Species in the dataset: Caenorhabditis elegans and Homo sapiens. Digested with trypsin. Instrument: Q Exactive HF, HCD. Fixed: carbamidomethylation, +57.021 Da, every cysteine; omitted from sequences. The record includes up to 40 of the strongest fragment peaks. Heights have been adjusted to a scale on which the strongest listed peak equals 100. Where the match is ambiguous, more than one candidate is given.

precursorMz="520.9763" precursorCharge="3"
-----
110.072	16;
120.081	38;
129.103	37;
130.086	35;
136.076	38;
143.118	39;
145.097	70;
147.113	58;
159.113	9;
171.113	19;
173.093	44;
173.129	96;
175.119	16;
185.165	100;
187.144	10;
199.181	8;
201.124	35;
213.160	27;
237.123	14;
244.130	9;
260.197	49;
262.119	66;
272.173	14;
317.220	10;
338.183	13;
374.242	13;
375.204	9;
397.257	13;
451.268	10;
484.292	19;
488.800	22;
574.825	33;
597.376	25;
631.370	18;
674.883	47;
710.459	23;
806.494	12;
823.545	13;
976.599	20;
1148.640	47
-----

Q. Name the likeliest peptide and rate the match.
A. VLSIGDGIARVYGLK
How sure: 0.99
Lower-ranked matches: none

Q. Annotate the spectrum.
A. y1-H2O = 129.103, y1-NH3 = 130.086, Y immonium = 136.076, int(IG-CO) = 143.118, y1 = 147.113, y3++ = 159.113, int(IG) = 171.113, int(LS-CO) = 173.129, a2 = 185.165, int(LS) = 201.124, b2 = 213.160, y2 = 260.197, y3 = 317.220, y9++ = 488.800, y11++ = 574.825, y12++ = 631.370, y13++ = 674.883, y7 = 806.494, y9 = 976.599, y11 = 1148.640

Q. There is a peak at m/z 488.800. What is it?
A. Ion: y9++. m/z: 488.800. Corresponds to the last 9 residues (GIARVYGLK), charge 2+.

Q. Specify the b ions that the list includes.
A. b2.